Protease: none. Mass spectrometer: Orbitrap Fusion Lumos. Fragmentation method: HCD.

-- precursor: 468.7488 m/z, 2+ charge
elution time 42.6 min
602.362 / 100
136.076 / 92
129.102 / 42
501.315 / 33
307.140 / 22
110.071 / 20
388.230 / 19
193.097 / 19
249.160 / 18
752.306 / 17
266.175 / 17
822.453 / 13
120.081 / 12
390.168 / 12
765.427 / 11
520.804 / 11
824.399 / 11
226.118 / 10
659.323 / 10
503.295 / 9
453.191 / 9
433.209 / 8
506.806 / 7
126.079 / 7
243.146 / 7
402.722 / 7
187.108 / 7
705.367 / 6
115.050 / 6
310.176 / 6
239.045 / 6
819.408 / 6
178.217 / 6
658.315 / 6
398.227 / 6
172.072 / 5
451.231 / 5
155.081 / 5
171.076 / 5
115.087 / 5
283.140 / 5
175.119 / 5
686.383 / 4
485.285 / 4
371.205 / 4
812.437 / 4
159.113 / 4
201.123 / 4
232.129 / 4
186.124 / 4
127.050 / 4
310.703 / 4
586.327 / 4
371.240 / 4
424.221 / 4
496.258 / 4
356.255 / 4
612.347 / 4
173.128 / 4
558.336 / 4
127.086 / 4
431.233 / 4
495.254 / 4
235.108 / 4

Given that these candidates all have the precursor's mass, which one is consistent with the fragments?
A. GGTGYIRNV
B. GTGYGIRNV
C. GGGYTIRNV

Best fit: C
b and y ions matched: 7 for A, 6 for B and 10 for C.

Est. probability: 0.99
Identified fragments: 232.129 = y2, 388.230 = y3, 501.315 = y4, 602.362 = y5, 765.427 = y6, 822.453 = y7, 115.050 = b2, 172.072 = b3, 705.367 = b7, 819.408 = b8, 371.205 = y3-NH3, 402.722 = y7-H2O++, 431.233 = y8-H2O++, 371.240 = int TIR, 485.285 = int TIRN, 136.076 = immonium Y